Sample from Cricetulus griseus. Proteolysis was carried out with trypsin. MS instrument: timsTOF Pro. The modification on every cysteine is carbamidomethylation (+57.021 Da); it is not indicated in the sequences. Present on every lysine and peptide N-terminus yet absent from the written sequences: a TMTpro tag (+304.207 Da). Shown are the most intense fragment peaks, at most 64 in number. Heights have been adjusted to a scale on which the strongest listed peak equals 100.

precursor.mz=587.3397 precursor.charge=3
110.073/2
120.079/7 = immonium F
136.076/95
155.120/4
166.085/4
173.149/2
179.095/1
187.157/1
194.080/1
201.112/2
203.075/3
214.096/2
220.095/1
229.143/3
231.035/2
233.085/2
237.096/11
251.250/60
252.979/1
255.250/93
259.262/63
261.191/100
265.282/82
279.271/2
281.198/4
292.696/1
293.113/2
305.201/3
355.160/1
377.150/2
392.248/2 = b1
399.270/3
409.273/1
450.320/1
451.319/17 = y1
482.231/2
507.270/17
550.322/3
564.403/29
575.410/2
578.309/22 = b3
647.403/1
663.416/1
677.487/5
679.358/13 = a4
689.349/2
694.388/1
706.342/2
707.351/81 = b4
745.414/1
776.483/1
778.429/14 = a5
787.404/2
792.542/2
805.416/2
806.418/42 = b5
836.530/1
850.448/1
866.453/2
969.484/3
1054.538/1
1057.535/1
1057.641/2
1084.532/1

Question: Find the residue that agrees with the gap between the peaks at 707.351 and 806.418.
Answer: For a gap of 99.067, the match is valine (V), with residue mass 99.068.

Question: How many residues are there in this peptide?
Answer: 11 residues.

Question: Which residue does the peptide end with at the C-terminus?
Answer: Lysine, symbol K.

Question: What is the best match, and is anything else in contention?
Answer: SADEVLFSGVK - fairly confident

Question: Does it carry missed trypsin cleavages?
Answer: None.

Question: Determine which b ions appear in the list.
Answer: b1, b3, b4 and b5.

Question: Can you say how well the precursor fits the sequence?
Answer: Computed m/z 587.3410, giving -2.3 ppm error.

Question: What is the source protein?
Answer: Sorting nexin (Snx5, A0A8C2QHA9), residues 193 to 203; number of other genes with the same peptide: 1.